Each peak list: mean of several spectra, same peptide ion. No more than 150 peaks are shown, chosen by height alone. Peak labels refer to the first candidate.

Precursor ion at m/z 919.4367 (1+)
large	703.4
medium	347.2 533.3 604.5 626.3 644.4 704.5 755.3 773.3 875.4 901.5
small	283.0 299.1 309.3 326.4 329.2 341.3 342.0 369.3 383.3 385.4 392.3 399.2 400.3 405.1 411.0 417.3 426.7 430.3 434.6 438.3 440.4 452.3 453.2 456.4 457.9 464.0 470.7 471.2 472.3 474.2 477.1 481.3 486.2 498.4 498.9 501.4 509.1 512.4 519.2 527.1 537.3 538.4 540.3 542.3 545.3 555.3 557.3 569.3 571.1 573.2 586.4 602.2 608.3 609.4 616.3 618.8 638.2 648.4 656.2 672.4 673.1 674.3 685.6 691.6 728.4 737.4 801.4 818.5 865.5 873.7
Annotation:
- y3, 347.2
- y5, 533.3
- y6, 604.5
- y7, 703.4
- b7, 644.4
- b8, 773.3
- b7-H2O, 626.3
- b8-H2O, 755.3
- parent-H2O, 901.5
- y7 isotope, 704.5
Candidate: TDVAGEAEK
Chance of being right: 99%
Monoisotopic mass: 918.4294 Da | Explained intensity: 54% | From protein: Zinc chaperone YjiA (yjiA, P24203) | Taxon: Escherichia coli | Order not shown by the fragments: T1-D2, G5-E6

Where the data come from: Species: Escherichia coli. Note that fragmentation was by CID. MS2 resolution: low (0.5 m/z tolerance).